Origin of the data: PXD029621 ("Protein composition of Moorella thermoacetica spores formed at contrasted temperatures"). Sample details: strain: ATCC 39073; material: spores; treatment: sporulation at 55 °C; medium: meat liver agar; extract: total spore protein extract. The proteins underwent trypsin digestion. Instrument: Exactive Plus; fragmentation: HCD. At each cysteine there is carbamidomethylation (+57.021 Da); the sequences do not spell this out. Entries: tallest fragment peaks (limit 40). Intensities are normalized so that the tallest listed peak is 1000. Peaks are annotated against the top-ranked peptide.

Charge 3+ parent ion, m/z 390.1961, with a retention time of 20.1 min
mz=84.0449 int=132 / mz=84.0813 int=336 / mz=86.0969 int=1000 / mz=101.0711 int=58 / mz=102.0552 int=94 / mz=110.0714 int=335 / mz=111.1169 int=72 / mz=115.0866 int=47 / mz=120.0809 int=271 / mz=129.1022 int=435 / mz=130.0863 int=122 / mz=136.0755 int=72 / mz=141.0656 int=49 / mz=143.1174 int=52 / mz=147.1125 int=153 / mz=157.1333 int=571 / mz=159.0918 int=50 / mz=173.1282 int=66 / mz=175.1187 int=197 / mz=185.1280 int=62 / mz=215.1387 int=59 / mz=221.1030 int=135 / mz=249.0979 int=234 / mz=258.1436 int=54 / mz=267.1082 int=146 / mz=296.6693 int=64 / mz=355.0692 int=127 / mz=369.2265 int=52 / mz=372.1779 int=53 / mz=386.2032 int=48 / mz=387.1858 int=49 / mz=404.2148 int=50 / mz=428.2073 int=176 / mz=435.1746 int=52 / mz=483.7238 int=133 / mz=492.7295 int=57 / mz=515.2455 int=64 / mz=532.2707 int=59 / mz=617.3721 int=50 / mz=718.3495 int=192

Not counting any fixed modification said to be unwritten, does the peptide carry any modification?
No reportable modification.

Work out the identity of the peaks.
m/z 147.1125: y1
m/z 404.2148: y3
m/z 532.2707: y4
m/z 718.3495: y5
m/z 428.2073: y6^2+
m/z 492.7295: y7^2+
m/z 185.1280: b2
m/z 129.1022: y1-18
m/z 130.0863: y1-17
m/z 258.1436: y2-18
m/z 386.2032: y3-18
m/z 387.1858: y3-17
m/z 515.2455: y4-17
m/z 483.7238: y7-18^2+
m/z 157.1333: a2
m/z 249.0979: int(EH-18)
m/z 267.1082: int(EH)
m/z 84.0449: immonium E-18
m/z 84.0813: immonium K-17
m/z 86.0969: immonium L/I
m/z 101.0711: immonium Q
m/z 102.0552: immonium E
m/z 110.0714: immonium H
m/z 159.0918: immonium W

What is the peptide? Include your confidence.
AIEHWQQEK
Confidence in the match: 99%

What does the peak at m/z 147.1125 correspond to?
The identity of the m/z 147.1125 peak is y1: the last residue (K), charge 1+.